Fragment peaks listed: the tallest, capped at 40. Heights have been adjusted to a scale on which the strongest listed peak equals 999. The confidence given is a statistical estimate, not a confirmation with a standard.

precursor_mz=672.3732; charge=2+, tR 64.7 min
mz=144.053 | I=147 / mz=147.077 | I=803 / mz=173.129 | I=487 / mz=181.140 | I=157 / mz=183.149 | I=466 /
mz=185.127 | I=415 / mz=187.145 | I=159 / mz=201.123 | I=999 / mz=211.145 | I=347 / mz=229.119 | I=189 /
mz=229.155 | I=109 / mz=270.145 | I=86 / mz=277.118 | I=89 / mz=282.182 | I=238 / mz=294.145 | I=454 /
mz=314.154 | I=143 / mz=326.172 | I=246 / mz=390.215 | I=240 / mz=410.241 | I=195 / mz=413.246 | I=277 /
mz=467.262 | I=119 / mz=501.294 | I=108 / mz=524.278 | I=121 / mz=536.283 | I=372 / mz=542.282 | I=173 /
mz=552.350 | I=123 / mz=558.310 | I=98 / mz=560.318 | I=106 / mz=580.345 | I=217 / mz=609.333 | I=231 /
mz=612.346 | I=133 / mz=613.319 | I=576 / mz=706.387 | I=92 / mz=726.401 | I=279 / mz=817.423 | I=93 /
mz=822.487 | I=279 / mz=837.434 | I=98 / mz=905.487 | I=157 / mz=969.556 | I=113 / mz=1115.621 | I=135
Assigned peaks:
y1+ 147.077
y2+ 294.145
y3+ 536.283
y5+ 706.387
y7+ 905.487
y9+ 1115.621
y9++ 558.310
b2+ 229.119
b3+ 326.172
y2-NH3+ 277.118
y6-NH3+ 817.423
a2+ 201.123
int. PLA 282.182
int. PLAQ 410.241
int. PLAQG 467.262
int. GIK[+114.0429]F 560.318
int. PLAQGI 580.345
Call: DLPLAQGIK[+114.0429]FQ
Probability correct: 99%
Elemental formula: C61H98N16O18 | Precursor error: +5.5 ppm | Matched intensity: 47% | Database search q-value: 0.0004 | Stretches of unproven order: D1-L2, A5-Q6, G7-I8

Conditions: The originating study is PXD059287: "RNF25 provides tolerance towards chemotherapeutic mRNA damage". Source organism: Homo sapiens. The sample: strain: HAP1; material: cells; dose: 5 µM; time: 4 hours; extract: diGly (ubiquitin remnant) peptide enrichment. Cleaved with trypsin. These are HCD spectra acquired on Q Exactive Plus.